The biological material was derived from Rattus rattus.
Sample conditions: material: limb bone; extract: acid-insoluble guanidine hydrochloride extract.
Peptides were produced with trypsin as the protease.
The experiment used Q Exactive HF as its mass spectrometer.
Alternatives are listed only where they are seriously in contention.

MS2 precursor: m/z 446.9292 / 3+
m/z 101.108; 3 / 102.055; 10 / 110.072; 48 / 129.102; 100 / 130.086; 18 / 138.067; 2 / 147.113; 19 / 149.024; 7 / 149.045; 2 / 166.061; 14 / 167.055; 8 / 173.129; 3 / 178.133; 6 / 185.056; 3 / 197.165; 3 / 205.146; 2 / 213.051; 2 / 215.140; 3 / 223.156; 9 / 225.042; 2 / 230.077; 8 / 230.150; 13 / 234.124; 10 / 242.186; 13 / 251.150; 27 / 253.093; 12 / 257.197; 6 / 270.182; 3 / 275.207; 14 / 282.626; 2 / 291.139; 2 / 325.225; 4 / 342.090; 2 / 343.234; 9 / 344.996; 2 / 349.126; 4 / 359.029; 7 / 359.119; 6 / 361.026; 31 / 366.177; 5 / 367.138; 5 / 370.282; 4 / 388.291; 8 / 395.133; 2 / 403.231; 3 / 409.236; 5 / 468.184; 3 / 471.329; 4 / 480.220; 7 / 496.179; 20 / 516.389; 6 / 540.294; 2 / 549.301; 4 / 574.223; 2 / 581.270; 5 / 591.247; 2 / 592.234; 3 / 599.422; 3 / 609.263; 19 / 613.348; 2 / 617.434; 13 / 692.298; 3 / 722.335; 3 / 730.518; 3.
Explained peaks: 147.113 is y1 +K | 275.207 is y2 +K | 388.291 is y3 +L | 516.389 is y4 +K | 617.434 is y5 +T | 730.518 is y6 +I | 613.348 is y10^2 | 409.236 is y10^3 | 251.150 is b2 +LH | 366.177 is b3 +D | 480.220 is b4 +N | 609.263 is b5 +E | 129.102 is y1-18 | 130.086 is y1-17 | 257.197 is y2-18 | 370.282 is y3-18 | 599.422 is y5-18 | 591.247 is b5-18 | 592.234 is b5-17 | 223.156 is a2 | 581.270 is a5 | 325.225 is int. ITK-18 | 343.234 is int. ITK | 359.119 is int. DNE | 367.138 is int. HDN | 471.329 is int. TKLK | 496.179 is int. HDNE | 101.108 is imm. K | 102.055 is imm. E | 110.072 is imm. H
Putative peptide: LHDNEITKLKK
ID confidence: 99%
Modifications: none
Elemental formula: C59H103N17O18
Calculated monoisotopic mass: 1337.7667 Da
Error: -0.7 ppm
From protein: Decorin (Dcn, Q01129)
Location: 152-162
Neutral mass: 1337.766 Da